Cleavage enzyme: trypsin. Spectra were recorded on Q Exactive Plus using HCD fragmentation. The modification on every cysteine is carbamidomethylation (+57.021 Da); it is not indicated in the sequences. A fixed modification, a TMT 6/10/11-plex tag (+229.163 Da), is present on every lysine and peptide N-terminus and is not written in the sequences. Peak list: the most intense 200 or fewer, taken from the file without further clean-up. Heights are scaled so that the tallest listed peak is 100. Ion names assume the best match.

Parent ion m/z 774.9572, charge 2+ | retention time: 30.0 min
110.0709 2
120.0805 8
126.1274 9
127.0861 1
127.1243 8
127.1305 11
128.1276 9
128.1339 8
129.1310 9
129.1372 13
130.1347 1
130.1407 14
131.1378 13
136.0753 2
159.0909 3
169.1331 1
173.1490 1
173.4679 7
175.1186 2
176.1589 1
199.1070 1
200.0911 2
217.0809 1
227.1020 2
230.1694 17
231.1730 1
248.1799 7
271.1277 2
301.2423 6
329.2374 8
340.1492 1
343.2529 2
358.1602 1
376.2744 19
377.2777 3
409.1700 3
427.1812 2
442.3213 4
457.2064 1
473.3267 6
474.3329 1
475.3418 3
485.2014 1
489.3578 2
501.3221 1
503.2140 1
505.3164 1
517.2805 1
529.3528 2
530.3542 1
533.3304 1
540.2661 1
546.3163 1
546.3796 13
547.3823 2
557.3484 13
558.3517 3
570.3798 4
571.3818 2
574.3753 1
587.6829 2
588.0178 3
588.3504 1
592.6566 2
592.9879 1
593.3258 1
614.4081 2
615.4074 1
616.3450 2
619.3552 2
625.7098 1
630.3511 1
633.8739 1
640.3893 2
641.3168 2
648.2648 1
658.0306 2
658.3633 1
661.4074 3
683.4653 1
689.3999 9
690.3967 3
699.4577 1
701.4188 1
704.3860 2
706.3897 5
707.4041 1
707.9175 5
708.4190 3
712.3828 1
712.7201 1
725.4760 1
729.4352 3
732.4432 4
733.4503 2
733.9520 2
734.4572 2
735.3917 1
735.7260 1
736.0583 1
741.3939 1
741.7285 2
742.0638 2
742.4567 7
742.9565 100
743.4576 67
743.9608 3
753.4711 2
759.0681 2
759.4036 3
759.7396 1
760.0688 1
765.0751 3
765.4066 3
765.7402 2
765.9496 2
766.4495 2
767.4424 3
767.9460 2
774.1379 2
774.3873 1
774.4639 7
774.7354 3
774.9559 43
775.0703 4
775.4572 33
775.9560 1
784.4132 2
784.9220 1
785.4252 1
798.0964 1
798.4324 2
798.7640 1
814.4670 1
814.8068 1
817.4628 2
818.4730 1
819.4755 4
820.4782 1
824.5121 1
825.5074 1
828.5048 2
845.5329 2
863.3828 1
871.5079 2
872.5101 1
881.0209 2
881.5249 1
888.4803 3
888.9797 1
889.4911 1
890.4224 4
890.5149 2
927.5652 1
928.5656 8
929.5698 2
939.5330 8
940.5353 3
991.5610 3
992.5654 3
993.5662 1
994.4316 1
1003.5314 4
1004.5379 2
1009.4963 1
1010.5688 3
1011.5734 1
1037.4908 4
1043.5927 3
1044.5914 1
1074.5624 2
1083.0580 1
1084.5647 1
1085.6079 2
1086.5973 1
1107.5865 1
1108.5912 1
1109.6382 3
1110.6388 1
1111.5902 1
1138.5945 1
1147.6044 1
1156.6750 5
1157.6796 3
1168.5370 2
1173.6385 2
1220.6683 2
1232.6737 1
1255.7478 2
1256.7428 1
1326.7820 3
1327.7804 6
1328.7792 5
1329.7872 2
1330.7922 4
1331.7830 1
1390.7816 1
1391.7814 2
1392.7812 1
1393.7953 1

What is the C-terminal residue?
Lysine, symbol K.

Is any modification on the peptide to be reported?
Yes, modified as follows: oxidation on M4.

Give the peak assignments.
126.13 reporter; 127.12 reporter; 127.13 reporter; 128.13 reporter; 128.13 reporter; 129.13 reporter; 129.14 reporter; 130.13 reporter; 130.14 reporter; 131.14 reporter; 230.17 intact tag; 231.17 intact tag iso1; 301.24 a1; 329.24 b1; 376.27 y1; 377.28 y1 iso1; 442.32 b2; 475.34 y2; 529.35 a3; 530.35 a3 iso1; 546.38 y3; 547.38 y3 iso1; 557.35 b3; 558.35 b3 iso1; 640.39 b4-CH4SO; 661.41 y4; 704.39 b4; 732.44 y5; 733.45 y5 iso1; 734.46 y5 iso2; 742.96 p-CH4SO++; 743.46 p-CH4SO++ iso1; 743.96 p-CH4SO++ iso2; 753.47 b5-CH4SO; 765.95 p-H2O++; 766.45 p-H2O++ iso1; 774.96 p++; 775.46 p++ iso1; 775.96 p++ iso2; 817.46 b5; 818.47 b5 iso1; 828.50 y6-NH3; 845.53 y6; 928.57 y7-CH4SO; 929.57 y7-CH4SO iso1; 939.53 b7-CH4SO; 940.54 b7-CH4SO iso1; 992.57 y7; 993.57 y7 iso1; 1003.53 b7; 1004.54 b7 iso1; 1010.57 b8-CH4SO; 1011.57 b8-CH4SO iso1; 1043.59 y8-CH4SO; 1044.59 y8-CH4SO iso1; 1074.56 b8; 1107.59 y8; 1108.59 y8 iso1; 1109.64 b9-CH4SO; 1110.64 b9-CH4SO iso1; 1156.68 y9-CH4SO; 1157.68 y9-CH4SO iso1; 1173.64 b9; 1220.67 y9

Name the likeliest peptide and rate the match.
VLDM[Oxidation]LADAVK, very strong, 99%

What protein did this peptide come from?
Phospho-2-dehydro-3-deoxyheptonate aldolase (CTHT_0059500, G0SES1, Chaetomium thermophilum), residues 354 to 363.

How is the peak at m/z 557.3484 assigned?
m/z: 557.3484 | Ion: b3 | Description: the first 3 residues (VLD), charge 1+

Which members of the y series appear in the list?
y1, y2, y3, y4, y5, y6, y7, y8 and y9.